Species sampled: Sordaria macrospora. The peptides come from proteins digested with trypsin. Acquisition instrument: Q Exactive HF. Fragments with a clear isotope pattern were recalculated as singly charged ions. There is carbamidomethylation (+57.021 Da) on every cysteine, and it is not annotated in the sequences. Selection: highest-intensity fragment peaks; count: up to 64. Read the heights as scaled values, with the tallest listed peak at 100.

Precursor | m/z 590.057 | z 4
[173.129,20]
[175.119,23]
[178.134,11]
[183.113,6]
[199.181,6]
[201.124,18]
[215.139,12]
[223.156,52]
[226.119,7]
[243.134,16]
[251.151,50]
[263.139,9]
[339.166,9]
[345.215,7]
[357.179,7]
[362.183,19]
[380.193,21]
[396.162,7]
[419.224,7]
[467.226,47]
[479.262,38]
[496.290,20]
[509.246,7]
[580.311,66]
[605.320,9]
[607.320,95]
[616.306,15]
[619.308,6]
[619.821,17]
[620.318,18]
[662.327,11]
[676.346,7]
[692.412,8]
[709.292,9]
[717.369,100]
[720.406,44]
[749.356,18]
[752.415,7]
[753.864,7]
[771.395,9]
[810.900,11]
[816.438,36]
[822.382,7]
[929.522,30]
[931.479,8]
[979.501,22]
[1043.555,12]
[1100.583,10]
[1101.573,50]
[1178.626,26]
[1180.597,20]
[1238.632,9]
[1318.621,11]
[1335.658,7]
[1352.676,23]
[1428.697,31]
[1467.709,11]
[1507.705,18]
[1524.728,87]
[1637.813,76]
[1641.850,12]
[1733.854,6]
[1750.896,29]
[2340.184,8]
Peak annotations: 175.119 = y1, 215.139 = internal IE-CO, 223.156 = a2, 243.134 = internal IE, 251.151 = b2, 339.166 = internal EVQ-H2O, 357.179 = internal EVQ, 362.183 = b3-H2O, 380.193 = b3, 467.226 = y3, 479.262 = b4, 580.311 = y4, 607.320 = b5, 619.821 = y10++, 620.318 = y10++ 13C, 692.412 = a6, 717.369 = y5, 720.406 = b6, 753.864 = y13-H2O++, 771.395 = b14++, 810.900 = y14-NH3++, 816.438 = y6, 929.522 = y7, 1101.573 = y9, 1238.632 = y10, 1335.658 = y11-NH3, 1352.676 = y11, 1428.697 = b13, 1467.709 = y12, 1507.705 = y13-NH3, 1524.728 = y13, 1637.813 = y14, 1733.854 = y15-NH3, 1750.896 = y15
Candidates:
1) HIEVQLLGDNHGN[Deamidated]IVHLYER: favoured